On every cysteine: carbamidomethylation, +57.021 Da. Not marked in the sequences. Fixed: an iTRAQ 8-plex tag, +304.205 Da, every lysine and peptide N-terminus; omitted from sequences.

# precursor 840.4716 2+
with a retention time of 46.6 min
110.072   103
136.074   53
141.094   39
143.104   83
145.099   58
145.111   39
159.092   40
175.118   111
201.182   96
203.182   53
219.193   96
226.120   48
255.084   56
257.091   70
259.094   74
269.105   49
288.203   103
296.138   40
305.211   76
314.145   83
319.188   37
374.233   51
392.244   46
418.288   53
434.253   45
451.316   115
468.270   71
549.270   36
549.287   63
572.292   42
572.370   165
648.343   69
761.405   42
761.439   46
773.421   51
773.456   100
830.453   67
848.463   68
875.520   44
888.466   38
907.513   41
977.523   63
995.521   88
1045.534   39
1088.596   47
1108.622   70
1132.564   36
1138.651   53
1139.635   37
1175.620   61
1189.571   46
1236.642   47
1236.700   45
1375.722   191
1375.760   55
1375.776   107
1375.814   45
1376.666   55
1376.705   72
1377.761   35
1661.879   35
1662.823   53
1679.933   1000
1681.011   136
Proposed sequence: SLSSLDTALAELR (0.90)
Calculated mass: 1678.9408 Da
Share of listed intensity explained: 12%
Observed mass: 1678.929 Da
Residues the ladder does not order: S4-L5, T7-E11
Ion assignments:
m/z 175.118: y1
m/z 288.203: y2
m/z 305.211: cleaved tag
m/z 392.244: b1
m/z 773.456: y7
m/z 888.466: y8
m/z 907.513: b6
m/z 1088.596: y10
m/z 1175.620: y11
Probably co-isolated: EDVLSFIQMHSA (2+), giving y3 314.145, b4 761.439, b5 848.463, b7 1108.622

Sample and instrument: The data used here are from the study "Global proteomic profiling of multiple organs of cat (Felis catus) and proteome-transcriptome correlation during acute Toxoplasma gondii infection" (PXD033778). Source species: Felis catus. Experimental condition: time: 7 days post-infection. Digest: trypsin. The instrument was TripleTOF 5600.